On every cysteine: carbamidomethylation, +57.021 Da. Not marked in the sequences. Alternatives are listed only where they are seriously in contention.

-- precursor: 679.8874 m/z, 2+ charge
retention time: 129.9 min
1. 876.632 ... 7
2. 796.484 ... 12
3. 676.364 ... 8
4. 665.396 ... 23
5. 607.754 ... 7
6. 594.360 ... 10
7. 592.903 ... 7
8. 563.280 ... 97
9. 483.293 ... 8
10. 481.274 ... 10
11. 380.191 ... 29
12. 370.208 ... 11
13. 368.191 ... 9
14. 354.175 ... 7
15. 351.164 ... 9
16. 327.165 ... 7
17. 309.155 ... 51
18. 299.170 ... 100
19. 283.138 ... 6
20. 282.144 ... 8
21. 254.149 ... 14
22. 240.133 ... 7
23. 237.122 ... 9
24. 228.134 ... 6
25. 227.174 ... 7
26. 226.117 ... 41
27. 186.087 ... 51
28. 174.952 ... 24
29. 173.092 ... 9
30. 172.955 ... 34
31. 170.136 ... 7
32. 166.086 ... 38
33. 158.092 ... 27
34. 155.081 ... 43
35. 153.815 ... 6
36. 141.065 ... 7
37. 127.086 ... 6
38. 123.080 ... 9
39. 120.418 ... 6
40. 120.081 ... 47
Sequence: NAILASLIPGATAF (99%)
Modified residues: none | Chemical formula: C63H103N15O18 | Calculated mass: 1357.7606 Da | Error: -0.2 ppm | Matched intensity: 66% | Bond coverage: 7 of 13 | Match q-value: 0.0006 | Species: Brugia malayi | Neutral mass: 1357.760 Da | Specificity: one end was not made by the enzyme | Residues the ladder does not order: N1-A2, L4-A5, S6-L7, P9-T12
What each peak is:
166.086: y1
237.122: y2
563.280: y6
676.364: y7
186.087: b2
299.170: b3
483.293: b5
796.484: b8
282.144: b3-NH3
665.396: b7-H2O
158.092: a2
127.086: internal PG-CO
155.081: internal PG
173.092: internal AT
226.117: internal PGA
227.174: internal IL
327.165: internal PGAT
120.081: immonium F

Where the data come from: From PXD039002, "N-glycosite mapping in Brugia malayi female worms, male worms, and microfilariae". Sampled organism(s): Brugia malayi. Worm lysis in SDS/DTT, FASP trypsin digestion, optional Fbs1-GYR N-glycopeptide enrichment, PNGase F deglycosylation in 18O water; nanoLC C18 (Aurora 25 cm) 180 min gradient, Q Exactive, top-10 stepped-energy HCD, technical triplicates. Recorded for this sample: material: whole worms; time: adult female; treatment: PNGase F deglycosylation in 18O water; extract: total tryptic peptides (no enrichment). The enzyme used for digestion was trypsin. Fragmentation was carried out by HCD, with Q Exactive as the instrument.